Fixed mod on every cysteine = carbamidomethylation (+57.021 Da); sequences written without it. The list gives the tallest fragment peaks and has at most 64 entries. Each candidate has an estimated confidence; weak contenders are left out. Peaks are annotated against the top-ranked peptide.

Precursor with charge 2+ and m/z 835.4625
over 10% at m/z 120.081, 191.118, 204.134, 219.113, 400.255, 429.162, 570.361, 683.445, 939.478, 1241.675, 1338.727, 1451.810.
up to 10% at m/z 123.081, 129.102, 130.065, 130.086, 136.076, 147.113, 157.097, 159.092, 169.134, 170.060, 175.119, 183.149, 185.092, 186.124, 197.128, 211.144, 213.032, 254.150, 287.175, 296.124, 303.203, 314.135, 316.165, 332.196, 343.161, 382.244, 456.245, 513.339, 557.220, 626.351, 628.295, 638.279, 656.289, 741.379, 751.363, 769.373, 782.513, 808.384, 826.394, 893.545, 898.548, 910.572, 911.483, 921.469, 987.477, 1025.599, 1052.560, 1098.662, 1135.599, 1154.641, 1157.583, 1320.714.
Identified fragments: 120.081 imm. F, 129.102 y_1-H2O, 130.086 y_1-NH3, 147.113 y_1, 157.097 internal VG, 169.134 internal PV-CO, 183.149 internal LP-CO, 185.092 internal PS, 186.124 y_2-H2O, 191.118 a_2, 197.128 internal PV, 204.134 y_2, 211.144 internal LP, 219.113 b_2, 254.150 internal PVG, 296.124 internal PSE-H2O, 303.203 y_3, 314.135 internal PSE, 332.196 b_3, 343.161 internal DQV, 382.244 y_4-H2O, 400.255 y_4, 429.162 internal PSED, 456.245 internal DQVL, 513.339 y_5, 557.220 internal PSEDQ, 570.361 y_6, 656.289 internal PSEDQV, 683.445 y_7, 782.513 y_8, 893.545 y_9-NH3, 910.572 y_9, 987.477 b_9, 1025.599 y_10, 1154.641 y_11, 1157.583 b_11, 1241.675 y_12, 1320.714 y_13-H2O, 1338.727 y_13, 1451.810 y_14
Proposed sequence: FALPSEDQVLGLPVGK
ID confidence: 0.99
Formula: C77H124N18O23
Precursor error: +1.1 ppm
Share of listed intensity explained: 84%
Bonds covered: 14 of 15
Precursor neutral mass: 1668.910 Da
Order not shown by the fragments: F1-A2

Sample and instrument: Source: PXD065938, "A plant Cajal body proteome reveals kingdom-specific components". The sample was prepared from Nicotiana benthamiana. Recorded for this sample: material: leaf; extract: streptavidin-enriched biotinylated proteins; treatment: biotin labelling; method: Q Exactive HF, top7; pooled peak list. Proteolytic enzyme: trypsin. The software merged each recognised isotope cluster into one peak at charge 1.